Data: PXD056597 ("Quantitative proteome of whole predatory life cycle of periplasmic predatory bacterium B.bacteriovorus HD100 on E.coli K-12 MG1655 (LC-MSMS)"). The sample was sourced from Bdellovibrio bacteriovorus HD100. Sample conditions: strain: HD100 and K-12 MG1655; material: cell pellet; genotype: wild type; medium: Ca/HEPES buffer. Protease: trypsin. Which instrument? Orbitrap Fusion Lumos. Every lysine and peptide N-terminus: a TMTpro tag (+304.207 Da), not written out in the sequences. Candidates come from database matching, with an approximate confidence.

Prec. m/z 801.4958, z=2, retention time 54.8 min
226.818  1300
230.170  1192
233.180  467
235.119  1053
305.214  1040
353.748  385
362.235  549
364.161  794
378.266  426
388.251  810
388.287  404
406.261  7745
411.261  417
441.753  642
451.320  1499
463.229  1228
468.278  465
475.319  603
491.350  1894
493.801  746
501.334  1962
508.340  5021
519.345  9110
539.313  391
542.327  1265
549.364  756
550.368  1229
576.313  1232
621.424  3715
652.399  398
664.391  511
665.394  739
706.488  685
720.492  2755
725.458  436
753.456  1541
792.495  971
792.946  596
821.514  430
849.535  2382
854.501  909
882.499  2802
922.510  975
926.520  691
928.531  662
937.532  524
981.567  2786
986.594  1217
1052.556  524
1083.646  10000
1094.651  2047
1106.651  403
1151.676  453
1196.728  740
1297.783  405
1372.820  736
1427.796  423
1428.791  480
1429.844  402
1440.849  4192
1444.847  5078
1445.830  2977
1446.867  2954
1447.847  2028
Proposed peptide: TIPHEVIGK
Confidence: very high
Precursor mass error: -1.7 ppm; Bonds covered: 8 of 8; Species: Bdellovibrio bacteriovorus; Order not fixed by the main ion series: none
Annotation: 1083.646 y7, 519.345 b2, 406.261 b1, 508.340 y2, 621.424 y3, 882.499 b5, 981.567 b6, 720.492 y4, 849.535 y5, 1094.651 b7, 501.334 b2-H2O, 491.350 a2, 753.456 b4, 451.320 y1, 542.327 y7^2, 576.313 internal-PHEVI, 463.229 internal-PHEV, 986.594 y6, 235.119 internal-PH, 305.214 intact tag, 792.495 precursor-H2O^2, 854.501 a5, 364.161 internal-PHE, 493.801 y6^2, 1196.728 y8, 441.753 b5^2, 1151.676 b8, 725.458 a4, 378.266 a1